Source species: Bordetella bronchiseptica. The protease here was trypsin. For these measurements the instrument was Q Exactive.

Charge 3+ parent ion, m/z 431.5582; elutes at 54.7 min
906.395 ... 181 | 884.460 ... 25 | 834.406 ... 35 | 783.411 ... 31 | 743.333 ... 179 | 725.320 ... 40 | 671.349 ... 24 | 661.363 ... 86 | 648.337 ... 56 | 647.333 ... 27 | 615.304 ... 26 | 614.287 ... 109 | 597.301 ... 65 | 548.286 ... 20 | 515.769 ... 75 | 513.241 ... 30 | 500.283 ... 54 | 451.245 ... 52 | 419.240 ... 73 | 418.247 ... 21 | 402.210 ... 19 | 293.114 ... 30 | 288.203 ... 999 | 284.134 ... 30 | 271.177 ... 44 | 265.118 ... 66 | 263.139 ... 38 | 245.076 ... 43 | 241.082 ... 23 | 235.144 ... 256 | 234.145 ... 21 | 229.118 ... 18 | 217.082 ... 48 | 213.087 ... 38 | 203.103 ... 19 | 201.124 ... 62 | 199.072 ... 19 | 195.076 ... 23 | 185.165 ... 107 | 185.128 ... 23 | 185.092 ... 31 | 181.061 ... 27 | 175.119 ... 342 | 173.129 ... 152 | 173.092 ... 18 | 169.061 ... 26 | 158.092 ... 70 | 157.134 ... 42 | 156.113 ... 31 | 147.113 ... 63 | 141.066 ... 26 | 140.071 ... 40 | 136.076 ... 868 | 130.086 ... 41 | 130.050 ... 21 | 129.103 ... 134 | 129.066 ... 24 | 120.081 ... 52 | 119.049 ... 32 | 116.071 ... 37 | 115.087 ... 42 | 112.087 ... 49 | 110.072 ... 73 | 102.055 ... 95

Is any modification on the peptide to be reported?
No, there is none to report.

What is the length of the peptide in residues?
Peptide length = 11 residues.

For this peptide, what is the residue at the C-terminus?
Arginine, i.e. R.

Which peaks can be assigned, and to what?
175.119 (y1 +R), 288.203 (y2 +I), 500.283 (y4 +PD), 451.245 (y8(2+)), 515.769 (y9(2+) +E), 597.301 (y10(2+) +Y), 263.139 (b2 +VY), 158.092 (y1-NH3), 271.177 (y2-NH3), 783.411 (y7-NH3), 884.460 (y8-NH3), 235.144 (a2), 185.092 (internal PD-CO), 201.124 (internal DI-CO), 213.087 (internal PD), 229.118 (internal DI), 265.118 (internal YE-CO), 293.114 (internal YE), 402.210 (internal TGSR), 102.055 (E immonium), 112.087 (R-NH3 immonium), 136.076 (Y immonium)

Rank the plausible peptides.
1. VYETGSRPDIR (0.99)

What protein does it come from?
Phosphomethylpyrimidine synthase (thiC, Q7WQM6), residues 28 to 38.